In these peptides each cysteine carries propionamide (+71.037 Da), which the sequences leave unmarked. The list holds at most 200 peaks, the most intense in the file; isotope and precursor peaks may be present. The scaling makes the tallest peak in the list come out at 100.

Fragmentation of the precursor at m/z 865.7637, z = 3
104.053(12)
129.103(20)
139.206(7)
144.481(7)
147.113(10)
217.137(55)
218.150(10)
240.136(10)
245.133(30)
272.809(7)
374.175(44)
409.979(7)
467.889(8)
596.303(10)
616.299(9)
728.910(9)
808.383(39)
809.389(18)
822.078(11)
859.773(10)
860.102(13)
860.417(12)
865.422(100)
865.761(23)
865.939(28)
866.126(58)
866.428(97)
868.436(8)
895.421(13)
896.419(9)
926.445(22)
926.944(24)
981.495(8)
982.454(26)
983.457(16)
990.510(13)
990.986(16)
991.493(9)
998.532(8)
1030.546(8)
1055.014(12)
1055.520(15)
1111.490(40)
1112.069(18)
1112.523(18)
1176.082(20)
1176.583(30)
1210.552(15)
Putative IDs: {"MLEIEKPKIECVESSPDNTYAK": "99%"}
Mods: only the fixed ones
Formula: C112H183N27O39S2
Monoisotopic mass: 2594.2608 Da
Error: +3.3 ppm
Share of listed intensity explained: 57%
Bond coverage: 14 of 21
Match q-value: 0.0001
Source protein: DNA-directed RNA polymerase subunit alpha (rpoA, A0A1M6GAI9)
Order taken from the database: P7-C11, P16-D17, N18-Y20
Peak annotations:
  147.113 y1
  218.150 y2
  596.303 y5
  808.383 y7
  895.421 y8
  982.454 y9
  1111.490 y10
  1210.552 y11
  926.445 y16++
  990.510 y17++
  1055.014 y18++
  1176.082 y20++
  822.078 y21+++
  245.133 b2
  374.175 b3
  616.299 b5
  129.103 y1-H2O
  981.495 y17-H2O++
  217.137 a2
  859.773 prec-H2O+++
  865.761 prec+++
  104.053 M immonium
  809.389 y7 isotope
  860.102 prec-H2O+++ isotope
  896.419 y8 isotope
  926.944 y16++ isotope
  983.457 y9 isotope
  1055.520 y18++ isotope
  1176.583 y20++ isotope

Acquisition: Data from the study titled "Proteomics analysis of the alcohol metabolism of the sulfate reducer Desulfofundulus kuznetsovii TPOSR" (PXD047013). Sample source (organism): Desulfofundulus sp. TPOSR. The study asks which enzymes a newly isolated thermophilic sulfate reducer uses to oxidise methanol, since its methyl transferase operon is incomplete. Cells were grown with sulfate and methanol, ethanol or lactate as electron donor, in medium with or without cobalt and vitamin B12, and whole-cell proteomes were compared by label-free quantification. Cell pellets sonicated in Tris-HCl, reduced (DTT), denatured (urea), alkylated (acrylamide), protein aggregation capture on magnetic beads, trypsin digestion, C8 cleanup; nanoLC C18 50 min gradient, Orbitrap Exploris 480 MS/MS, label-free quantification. Sample conditions: strain: TPOSR (DSM 110707); genome: GCF_011393055.1; material: cells; treatment: lactate (20 mM) as electron donor; time: mid-exponential phase. Enzyme: trypsin. Fragmentation: HCD; instrument: Orbitrap Exploris 480.